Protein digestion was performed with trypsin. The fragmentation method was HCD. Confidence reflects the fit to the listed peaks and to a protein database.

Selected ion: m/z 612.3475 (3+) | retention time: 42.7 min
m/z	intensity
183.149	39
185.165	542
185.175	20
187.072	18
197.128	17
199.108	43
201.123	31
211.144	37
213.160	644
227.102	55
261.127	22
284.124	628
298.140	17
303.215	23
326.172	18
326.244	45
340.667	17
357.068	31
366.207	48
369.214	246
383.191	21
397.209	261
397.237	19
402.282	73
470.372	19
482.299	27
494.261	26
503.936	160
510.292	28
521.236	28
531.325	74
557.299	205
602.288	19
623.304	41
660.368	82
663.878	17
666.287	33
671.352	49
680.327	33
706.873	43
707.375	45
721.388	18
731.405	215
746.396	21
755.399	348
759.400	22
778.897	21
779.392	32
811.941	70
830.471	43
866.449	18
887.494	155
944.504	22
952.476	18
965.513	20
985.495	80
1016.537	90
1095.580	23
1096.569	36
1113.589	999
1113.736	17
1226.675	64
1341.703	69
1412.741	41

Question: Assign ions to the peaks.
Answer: 303.215 = y2, 402.282 = y3, 531.325 = y4, 660.368 = y5, 731.405 = y6, 366.207 = y6++, 830.471 = y7, 887.494 = y8, 1016.537 = y9, 1113.589 = y10, 557.299 = y10++, 1226.675 = y11, 1341.703 = y12, 671.352 = y12++, 1412.741 = y13, 706.873 = y13++, 755.399 = y14++, 503.936 = y14+++, 811.941 = y15++, 213.160 = b2, 326.244 = b3, 1095.580 = y10-H2O, 1096.569 = y10-NH3, 746.396 = y14-H2O++, 185.165 = a2, 183.149 = internal IP-CO, 187.072 = internal AD, 199.108 = internal PE-CO, 211.144 = internal IP, 227.102 = internal PE, 284.124 = internal PAD, 326.172 = internal DLP, 383.191 = internal PEGV, 397.209 = internal IPAD, 494.261 = internal PADLP, 623.304 = internal PADLPE, 707.375 = y13++ M+1

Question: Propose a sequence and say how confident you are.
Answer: {"IVIPADLPEGVAEEVRK": 0.99}